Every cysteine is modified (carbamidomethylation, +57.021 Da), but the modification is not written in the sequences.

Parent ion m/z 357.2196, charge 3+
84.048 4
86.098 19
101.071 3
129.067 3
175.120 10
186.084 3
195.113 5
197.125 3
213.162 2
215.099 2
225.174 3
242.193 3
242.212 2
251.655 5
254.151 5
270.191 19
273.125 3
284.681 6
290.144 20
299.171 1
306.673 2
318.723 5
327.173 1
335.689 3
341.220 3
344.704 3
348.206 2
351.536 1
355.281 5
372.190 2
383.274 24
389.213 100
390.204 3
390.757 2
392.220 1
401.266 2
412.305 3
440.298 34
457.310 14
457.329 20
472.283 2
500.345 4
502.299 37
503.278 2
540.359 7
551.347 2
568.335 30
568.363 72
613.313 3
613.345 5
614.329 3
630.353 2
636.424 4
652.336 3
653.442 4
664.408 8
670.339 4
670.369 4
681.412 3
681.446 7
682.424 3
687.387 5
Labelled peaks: [(175.120, "y1"), (290.144, "y2"), (389.213, "y3"), (195.113, "y3²⁺"), (502.299, "y4"), (251.655, "y4²⁺"), (630.353, "y5"), (687.387, "y6"), (270.191, "b2"), (383.274, "b3"), (440.298, "b4"), (568.363, "b5"), (284.681, "b5²⁺"), (681.446, "b6"), (341.220, "b6²⁺"), (390.757, "b7²⁺"), (273.125, "y2-NH3"), (372.190, "y3-NH3"), (306.673, "y5-H2O²⁺"), (670.339, "y6-NH3"), (392.220, "y7-NH3²⁺"), (664.408, "b6-NH3"), (242.193, "a2"), (355.281, "a3"), (412.305, "a4"), (540.359, "a5"), (653.442, "a6"), (213.162, "int(IV)"), (299.171, "int(LGQ)"), (86.098, "L/I immonium"), (101.071, "Q immonium")]
Best match: RLLGQIVDR
ID confidence: almost certain, 99%
Calculated mass: 1068.6404 Da | Error: -3.2 ppm | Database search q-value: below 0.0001 | Protein's organism: Homo sapiens | Measured neutral mass: 1068.637 Da | Order not shown by the fragments: R1-L2

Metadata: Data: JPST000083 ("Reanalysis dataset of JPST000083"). The sample was taken from Homo sapiens. Experimental condition: strain: 414C2 induced pluripotent stem cell line; material: cells. The digesting enzyme was trypsin. The mass spectrometer used for acquisition was TripleTOF 5600.